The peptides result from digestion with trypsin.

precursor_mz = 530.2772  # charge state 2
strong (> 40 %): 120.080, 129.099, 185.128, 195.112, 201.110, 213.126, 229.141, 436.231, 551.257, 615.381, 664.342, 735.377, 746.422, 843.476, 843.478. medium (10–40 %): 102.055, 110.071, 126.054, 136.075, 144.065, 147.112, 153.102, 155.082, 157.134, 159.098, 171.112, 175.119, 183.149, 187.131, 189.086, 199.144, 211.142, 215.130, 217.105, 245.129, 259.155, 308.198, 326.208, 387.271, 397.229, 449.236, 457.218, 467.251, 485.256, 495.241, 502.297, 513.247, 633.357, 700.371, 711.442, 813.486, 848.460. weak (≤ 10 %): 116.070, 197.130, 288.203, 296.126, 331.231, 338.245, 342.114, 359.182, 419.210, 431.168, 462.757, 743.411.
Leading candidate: DTPMLDVLR
Estimated probability: 99%
Other candidates: none
Theoretical neutral mass: 1058.5430 Da | Bonds covered: 7 of 8 | Precursor neutral mass: 1058.540 Da | Order not shown by the fragments: D1-T2
Labelled peaks:
  175.119 y(1)
  189.086 a(2)
  288.203 y(2)
  296.126 b(3)-H2O
  308.198 y(5)++
  387.271 y(3)
  502.297 y(4)
  615.381 y(5)
  746.422 y(6)
  843.476 y(7)